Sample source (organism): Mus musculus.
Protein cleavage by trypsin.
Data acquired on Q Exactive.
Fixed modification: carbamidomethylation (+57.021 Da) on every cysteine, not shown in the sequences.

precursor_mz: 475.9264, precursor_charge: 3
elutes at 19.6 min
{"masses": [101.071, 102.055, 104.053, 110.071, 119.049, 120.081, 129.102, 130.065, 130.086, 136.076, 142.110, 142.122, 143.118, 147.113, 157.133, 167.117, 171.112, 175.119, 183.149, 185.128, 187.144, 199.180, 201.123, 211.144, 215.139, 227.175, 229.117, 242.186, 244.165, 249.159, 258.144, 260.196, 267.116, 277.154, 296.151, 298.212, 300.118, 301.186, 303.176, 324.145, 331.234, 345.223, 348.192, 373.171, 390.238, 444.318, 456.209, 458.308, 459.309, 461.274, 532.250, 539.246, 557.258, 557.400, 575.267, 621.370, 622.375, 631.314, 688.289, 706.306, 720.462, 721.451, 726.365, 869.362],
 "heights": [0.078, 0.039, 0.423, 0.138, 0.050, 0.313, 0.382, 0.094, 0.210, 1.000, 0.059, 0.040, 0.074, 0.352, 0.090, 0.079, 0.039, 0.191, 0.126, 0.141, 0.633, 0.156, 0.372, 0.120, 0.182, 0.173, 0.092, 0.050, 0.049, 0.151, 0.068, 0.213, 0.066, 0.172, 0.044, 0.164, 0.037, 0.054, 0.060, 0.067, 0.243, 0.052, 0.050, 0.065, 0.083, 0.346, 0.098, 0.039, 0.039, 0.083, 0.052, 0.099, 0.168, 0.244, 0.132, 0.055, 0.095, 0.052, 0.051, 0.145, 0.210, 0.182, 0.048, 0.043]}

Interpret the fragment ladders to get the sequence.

For the precursor at m/z 475.9264 in charge state 3+, the neutral mass is 1424.757 Da.

y ions read from the C-terminal end; the starting point is water plus a proton (19.018):
y1 147.113: +128.095 = K
y2 260.196: +113.083 = L/I
y3 331.234: +71.038 = A
y4 444.318: +113.084 = L/I
y5 557.400: +113.082 = L/I
y6 720.462: +163.062 = Y
What is left from the last y ion to MH+: 705.30 = an unresolved gap

Start at 1.007 (a proton) and follow the b series from the N-terminus:
b2 258.144: +257.137 = a gap that fits E + K, or R + T (order open)
b3 373.171: +115.027 = D
b5 575.267: +202.096 = a gap that fits A + M, or T + T (order open)
b6 706.306: +131.039 = M
b7 869.362: +163.056 = Y

Sequence with mass gaps: <257.137>D<202.096>MYLLALK. Leu and Ile weigh the same, so both are written L.

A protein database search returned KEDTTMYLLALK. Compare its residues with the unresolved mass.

- KE: calculated 257.138, observed 257.137
- TT: calculated 202.095, observed 202.096
Its calculated mass is 1424.759 Da, and the precursor gives 1424.757.

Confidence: near certain
Matched peaks:
102.06: Imm-E
104.05: Imm-M
129.10: y1-H2O
130.09: y1-NH3
136.08: Imm-Y
147.11: y1
157.13: internal-LA-CO
185.13: internal-LA
199.18: internal-LL-CO
227.18: internal-LL
242.19: y2-H2O
249.16: internal-YL-CO
258.14: b2
260.20: y2
277.15: internal-YL
298.21: internal-LLA
331.23: y3
373.17: b3
390.24: internal-YLL
444.32: y4
456.21: b4-H2O
461.27: internal-YLLA
557.26: b5-H2O
557.40: y5
575.27: b5
706.31: b6
720.46: y6
869.36: b7